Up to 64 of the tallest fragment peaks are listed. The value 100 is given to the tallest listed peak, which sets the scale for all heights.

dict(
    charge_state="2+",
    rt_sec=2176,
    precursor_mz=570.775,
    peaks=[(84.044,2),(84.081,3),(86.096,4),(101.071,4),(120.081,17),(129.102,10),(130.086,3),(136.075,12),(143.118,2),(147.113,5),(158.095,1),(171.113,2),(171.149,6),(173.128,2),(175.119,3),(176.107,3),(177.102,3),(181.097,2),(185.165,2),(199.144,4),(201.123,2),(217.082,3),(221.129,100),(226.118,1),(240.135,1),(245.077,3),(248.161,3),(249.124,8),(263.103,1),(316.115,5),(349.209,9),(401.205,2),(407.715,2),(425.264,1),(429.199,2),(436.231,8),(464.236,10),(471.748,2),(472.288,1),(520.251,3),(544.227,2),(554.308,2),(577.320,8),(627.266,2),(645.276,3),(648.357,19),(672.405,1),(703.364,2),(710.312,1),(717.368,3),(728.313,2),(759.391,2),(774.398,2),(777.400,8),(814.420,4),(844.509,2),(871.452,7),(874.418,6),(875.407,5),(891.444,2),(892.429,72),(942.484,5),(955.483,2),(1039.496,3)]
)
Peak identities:
mz,ion
84.044,imm E-H2O
84.081,imm K-NH3
86.096,imm L/I
120.081,imm F
129.102,y1-H2O
130.086,y1-NH3
147.113,y1
217.082,internal-DT
221.129,a2
245.077,internal-N(+0.98)E
248.161,y2
249.124,b2
263.103,internal-FN(+0.98)
316.115,internal-N(+0.98)EA
349.209,y3
401.205,internal-ALDT
429.199,internal-N(+0.98)EAL
464.236,y4
520.251,y9²⁺
577.320,y5
648.357,y6
759.391,y7-H2O
777.400,y7
874.418,y8-H2O
875.407,y8-NH3
892.429,y8
1039.496,y9
Peptide call: TFN(+0.98)EALDTTK
Probability: 0.99
Molecular formula: C49H77N11O20; Theoretical neutral mass: 1139.5346 Da; Share of listed intensity explained: 74%; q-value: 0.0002; Taxon: Pisum sativum; Precursor neutral mass: 1139.535 Da; Residues the ladder does not order: none

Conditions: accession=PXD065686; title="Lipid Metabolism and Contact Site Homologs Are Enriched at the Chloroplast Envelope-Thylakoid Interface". The sample was taken from Lathyrus oleraceus. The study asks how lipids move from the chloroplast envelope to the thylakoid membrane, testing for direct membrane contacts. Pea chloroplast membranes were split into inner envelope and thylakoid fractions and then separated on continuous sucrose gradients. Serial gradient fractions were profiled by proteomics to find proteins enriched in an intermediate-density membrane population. Recorded for this sample: material: chloroplast membrane fraction; extract: sucrose gradient membrane fraction, in-gel tryptic digest. Protease for the digest: trypsin. The peptides were measured on Orbitrap Eclipse.